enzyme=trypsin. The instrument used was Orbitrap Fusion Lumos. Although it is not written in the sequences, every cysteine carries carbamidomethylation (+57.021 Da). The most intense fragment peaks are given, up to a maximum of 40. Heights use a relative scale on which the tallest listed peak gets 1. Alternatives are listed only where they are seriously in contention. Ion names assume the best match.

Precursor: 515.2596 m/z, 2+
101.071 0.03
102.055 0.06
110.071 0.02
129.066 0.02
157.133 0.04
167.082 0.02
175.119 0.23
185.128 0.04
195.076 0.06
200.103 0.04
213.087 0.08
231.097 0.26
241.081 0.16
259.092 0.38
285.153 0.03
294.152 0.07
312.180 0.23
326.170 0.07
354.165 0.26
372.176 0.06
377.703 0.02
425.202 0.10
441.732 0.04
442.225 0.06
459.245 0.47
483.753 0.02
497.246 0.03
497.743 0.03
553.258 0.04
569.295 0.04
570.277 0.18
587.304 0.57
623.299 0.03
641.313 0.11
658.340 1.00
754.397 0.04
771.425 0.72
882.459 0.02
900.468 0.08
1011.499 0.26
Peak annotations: 175.119 [y1+ +R], 312.180 [y2+ +H], 459.245 [y3+ +F], 587.304 [y4+ +Q], 294.152 [y4++], 658.340 [y5+ +A], 771.425 [y6+ +L], 900.468 [y7+ +E], 259.092 [b2+ +EE], 372.176 [b3+ +L], 569.295 [y4-H2O+], 570.277 [y4-NH3+], 641.313 [y5-NH3+], 754.397 [y6-NH3+], 377.703 [y6-NH3++], 882.459 [y7-H2O+], 441.732 [y7-H2O++], 241.081 [b2-H2O+], 354.165 [b3-H2O+], 425.202 [b4-H2O+], 553.258 [b5-H2O+], 102.055 [a1+], 231.097 [a2+], 157.133 [internal LA-CO], 185.128 [internal LA], 200.103 [internal AQ], 442.225 [internal ELAQ], 101.071 [imm(Q)], 110.071 [imm(H)]
Leading candidate: EELAQFHR (confidence 99%)
Formula: C45H68N14O14
Theoretical neutral mass: 1028.5039 Da
Share of listed intensity explained: 89%
Cleavages seen: 7 of 7
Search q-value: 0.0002
Stretches of unproven order: none